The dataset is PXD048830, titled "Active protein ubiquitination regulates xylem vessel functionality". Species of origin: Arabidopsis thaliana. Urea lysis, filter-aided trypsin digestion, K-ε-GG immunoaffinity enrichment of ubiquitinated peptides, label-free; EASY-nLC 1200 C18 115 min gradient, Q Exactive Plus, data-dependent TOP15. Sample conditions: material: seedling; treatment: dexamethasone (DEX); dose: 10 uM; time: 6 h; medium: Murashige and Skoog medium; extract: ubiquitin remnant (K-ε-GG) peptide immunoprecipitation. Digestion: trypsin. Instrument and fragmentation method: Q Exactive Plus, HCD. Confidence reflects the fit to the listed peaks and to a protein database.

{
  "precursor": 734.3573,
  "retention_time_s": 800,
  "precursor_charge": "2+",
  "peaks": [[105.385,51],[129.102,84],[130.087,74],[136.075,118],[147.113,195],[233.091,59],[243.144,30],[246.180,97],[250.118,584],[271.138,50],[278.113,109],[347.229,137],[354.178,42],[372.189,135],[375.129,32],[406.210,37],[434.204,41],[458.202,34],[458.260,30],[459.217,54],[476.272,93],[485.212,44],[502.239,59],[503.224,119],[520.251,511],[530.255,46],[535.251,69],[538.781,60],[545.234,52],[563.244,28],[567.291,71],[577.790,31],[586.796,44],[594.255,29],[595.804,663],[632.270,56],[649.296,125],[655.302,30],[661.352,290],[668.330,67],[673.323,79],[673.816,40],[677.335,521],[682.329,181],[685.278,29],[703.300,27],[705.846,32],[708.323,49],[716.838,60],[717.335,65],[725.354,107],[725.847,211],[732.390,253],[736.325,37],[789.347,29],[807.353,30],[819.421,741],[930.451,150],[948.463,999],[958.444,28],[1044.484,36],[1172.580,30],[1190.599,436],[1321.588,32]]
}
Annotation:
m/z 147.113: y1+ +K
m/z 246.180: y2+ +V
m/z 347.229: y3+ +T
m/z 476.272: y4+ +E
m/z 661.352: y6+ +GQ
m/z 732.390: y7+ +A
m/z 819.421: y8+ +S
m/z 948.463: y9+ +E
m/z 1190.599: y10+ +K[+114.0429]
m/z 595.804: y10++
m/z 677.335: y11++ +Y
m/z 278.113: b2+ +NY
m/z 520.251: b3+ +K[+114.0429]
m/z 649.296: b4+ +E
m/z 736.325: b5+ +S
m/z 129.102: y1-H2O+
m/z 130.087: y1-NH3+
m/z 458.260: y4-H2O+
m/z 930.451: y9-H2O+
m/z 1172.580: y10-H2O+
m/z 586.796: y10-H2O++
m/z 668.330: y11-H2O++
m/z 502.239: b3-H2O+
m/z 503.224: b3-NH3+
m/z 632.270: b4-NH3+
m/z 789.347: b6-H2O+
m/z 250.118: a2+
m/z 725.354: precursor-H2O++
m/z 725.847: precursor-NH3++
m/z 354.178: int K[+114.0429]E-H2O
m/z 372.189: int K[+114.0429]E
m/z 406.210: int YK[+114.0429]
m/z 459.217: int K[+114.0429]ES
m/z 530.255: int K[+114.0429]ESA
m/z 535.251: int YK[+114.0429]E
m/z 136.075: Imm-Y
Peptide: NYK[+114.0429]ESAGQETVK (confidence 0.99)
Formula: C61H98N18O24; Calculated mass: 1466.7001 Da; Mass error: -0.1 ppm; Explained intensity: 85%; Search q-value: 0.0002; Observed mass: 1466.700 Da